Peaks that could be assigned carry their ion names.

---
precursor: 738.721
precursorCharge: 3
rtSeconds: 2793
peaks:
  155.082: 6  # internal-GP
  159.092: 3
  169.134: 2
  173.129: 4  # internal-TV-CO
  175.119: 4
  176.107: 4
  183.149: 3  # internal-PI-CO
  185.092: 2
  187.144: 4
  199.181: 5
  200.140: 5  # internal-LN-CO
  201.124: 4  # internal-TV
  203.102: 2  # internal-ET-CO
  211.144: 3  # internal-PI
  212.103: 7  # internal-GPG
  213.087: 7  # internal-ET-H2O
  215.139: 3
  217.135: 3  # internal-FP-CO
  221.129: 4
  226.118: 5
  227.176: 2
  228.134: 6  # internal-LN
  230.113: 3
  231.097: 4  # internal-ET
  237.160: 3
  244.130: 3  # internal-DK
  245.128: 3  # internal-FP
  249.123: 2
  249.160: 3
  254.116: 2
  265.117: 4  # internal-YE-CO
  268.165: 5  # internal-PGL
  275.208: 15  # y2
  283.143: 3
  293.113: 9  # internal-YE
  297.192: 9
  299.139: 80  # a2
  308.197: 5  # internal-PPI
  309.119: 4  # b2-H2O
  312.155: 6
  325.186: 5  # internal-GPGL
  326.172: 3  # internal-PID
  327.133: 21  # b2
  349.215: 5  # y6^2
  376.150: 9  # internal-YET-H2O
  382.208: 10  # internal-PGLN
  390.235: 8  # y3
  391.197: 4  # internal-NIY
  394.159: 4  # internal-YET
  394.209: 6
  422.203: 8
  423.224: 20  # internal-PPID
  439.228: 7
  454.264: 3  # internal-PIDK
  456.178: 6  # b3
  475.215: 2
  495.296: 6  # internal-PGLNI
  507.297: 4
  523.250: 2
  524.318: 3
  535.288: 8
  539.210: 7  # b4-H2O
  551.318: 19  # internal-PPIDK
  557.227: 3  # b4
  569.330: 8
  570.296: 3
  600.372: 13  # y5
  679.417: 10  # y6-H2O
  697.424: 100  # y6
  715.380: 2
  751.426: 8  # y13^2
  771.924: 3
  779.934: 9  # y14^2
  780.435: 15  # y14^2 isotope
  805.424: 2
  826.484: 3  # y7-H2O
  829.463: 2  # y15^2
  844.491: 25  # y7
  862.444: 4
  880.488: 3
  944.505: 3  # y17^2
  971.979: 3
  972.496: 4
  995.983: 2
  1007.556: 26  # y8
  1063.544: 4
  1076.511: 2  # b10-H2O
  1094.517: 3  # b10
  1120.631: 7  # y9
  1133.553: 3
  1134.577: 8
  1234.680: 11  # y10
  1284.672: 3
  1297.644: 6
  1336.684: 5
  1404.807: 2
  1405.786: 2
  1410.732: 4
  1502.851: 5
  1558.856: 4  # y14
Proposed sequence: YYETVGPGLNIYFPPIDKK
ID confidence: 0.99
Competing matches: n/a
Elemental formula: C107H156N22O29 | Theoretical neutral mass: 2213.1409 Da | Bond coverage: 13 of 18 | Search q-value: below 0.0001 | Neutral mass: 2213.141 Da | Residues whose order the peaks leave open: P7-L9, P15-I16
Likely also present: FTESLSAALYASDMQDVLKK, 3+, precursor 739.71. Ions: 249.123: b2; 1063.544: y9; 1134.577: y10; 1297.644: y11; 1410.732: y12

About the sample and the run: Digestion was done with trypsin. Data were collected on Q Exactive.